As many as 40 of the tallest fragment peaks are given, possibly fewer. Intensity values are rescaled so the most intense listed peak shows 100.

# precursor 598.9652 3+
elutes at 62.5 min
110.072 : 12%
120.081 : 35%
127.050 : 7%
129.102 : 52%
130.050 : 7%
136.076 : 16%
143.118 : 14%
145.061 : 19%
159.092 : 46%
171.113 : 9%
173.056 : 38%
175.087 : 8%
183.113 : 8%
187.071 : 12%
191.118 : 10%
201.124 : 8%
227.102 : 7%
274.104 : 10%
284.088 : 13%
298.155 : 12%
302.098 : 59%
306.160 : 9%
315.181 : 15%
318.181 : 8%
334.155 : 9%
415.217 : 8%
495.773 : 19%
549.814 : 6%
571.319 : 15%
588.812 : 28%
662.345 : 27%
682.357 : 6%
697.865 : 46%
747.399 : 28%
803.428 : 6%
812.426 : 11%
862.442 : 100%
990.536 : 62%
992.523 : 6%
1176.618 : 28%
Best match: DGEVAFWKYQRPEGL (99%)
Mass error: +0.0 ppm
Share of listed intensity explained: 80%
Bonds covered: 9 of 14
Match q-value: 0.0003
Neutral mass: 1793.874 Da
Residues the ladder does not order: D1-G2, Y9-Q10, P12-L15
Assignments: {"415.217": "y4", "571.319": "y5", "862.442": "y7", "990.536": "y8", "495.773": "y8^2", "1176.618": "y9", "588.812": "y9^2", "662.345": "y10^2", "697.865": "y11^2", "747.399": "y12^2", "173.056": "b2", "302.098": "b3", "171.113": "y2-H2O", "682.357": "y6-NH3", "284.088": "b3-H2O", "145.061": "a2", "274.104": "a3", "187.071": "internal GE", "227.102": "internal PE", "306.160": "internal FW-CO", "315.181": "internal WK", "318.181": "internal VAF", "334.155": "internal FW", "120.081": "imm. F", "136.076": "imm. Y", "159.092": "imm. W"}

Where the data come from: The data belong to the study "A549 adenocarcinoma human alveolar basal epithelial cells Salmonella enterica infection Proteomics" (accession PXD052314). The study's record names Escherichia coli and Homo sapiens. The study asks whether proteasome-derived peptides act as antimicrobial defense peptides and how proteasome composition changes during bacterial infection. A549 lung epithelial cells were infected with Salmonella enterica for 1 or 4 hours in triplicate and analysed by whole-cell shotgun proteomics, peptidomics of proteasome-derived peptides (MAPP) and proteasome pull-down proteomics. Digestion: none; peptides measured without protease treatment. Acquisition details: instrument Orbitrap Exploris 480, fragmentation HCD.